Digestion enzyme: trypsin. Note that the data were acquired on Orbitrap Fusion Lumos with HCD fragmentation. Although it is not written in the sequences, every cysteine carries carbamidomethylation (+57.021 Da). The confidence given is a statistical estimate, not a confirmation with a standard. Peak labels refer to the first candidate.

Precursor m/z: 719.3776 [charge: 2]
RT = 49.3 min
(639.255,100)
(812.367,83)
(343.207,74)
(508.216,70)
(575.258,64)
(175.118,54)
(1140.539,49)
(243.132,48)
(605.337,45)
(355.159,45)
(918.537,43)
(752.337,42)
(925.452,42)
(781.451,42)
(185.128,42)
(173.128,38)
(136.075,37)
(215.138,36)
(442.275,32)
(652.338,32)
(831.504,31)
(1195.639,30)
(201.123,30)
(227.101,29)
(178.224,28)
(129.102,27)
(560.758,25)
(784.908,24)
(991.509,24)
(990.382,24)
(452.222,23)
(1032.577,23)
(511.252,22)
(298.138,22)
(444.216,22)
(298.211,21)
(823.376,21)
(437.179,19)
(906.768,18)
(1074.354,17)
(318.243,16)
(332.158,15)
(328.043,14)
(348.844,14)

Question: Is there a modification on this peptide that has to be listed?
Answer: No, nothing to report.

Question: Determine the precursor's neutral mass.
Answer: 1436.741 Da, where the mass equals 2 times (m/z − 1.00728).

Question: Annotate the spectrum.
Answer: 175.118 = y1, 452.222 = y4, 652.338 = y6, 812.367 = y7, 925.452 = y8, 1140.539 = y10, 185.128 = b2, 298.211 = b3, 136.075 = immonium Y

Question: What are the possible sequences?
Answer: ALISQICSLYGGR
Posterior probability: 99%
Other contenders: none
Apparently also in the isolation window: LEYNSLLYVPAR, charge 2, m/z 719.39; its peaks: 243.132 = b2, 343.207 = y3, 442.275 = y4, 605.337 = y5, 831.504 = y7, 918.537 = y8, 1032.577 = y9, 1195.639 = y10